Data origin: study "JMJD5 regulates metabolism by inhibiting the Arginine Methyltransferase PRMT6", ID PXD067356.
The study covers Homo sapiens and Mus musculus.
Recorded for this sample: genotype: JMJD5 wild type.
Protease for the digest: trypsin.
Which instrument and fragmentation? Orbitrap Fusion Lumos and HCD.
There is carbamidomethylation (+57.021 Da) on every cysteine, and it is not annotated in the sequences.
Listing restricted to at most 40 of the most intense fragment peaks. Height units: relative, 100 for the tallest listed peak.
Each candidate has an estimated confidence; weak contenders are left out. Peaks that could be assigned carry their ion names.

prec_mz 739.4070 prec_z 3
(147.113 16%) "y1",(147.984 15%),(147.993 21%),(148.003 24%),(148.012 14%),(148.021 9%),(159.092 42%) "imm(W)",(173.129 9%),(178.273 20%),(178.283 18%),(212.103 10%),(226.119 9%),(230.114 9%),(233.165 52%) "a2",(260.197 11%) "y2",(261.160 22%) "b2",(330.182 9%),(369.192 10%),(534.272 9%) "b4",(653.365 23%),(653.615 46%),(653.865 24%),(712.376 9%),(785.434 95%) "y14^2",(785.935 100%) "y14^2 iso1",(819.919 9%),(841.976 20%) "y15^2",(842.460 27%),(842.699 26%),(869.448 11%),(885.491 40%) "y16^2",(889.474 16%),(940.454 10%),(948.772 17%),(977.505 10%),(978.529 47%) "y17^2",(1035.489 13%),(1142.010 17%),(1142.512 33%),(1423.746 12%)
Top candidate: FLWSLPQSDLLRGNESLLK - 90%
PTMs: none | Chemical formula: C102H162N26O29 | Share of listed intensity explained: 49% | Measured neutral mass: 2215.199 Da | Order not fixed by the main ion series: F1-L2, P6-L17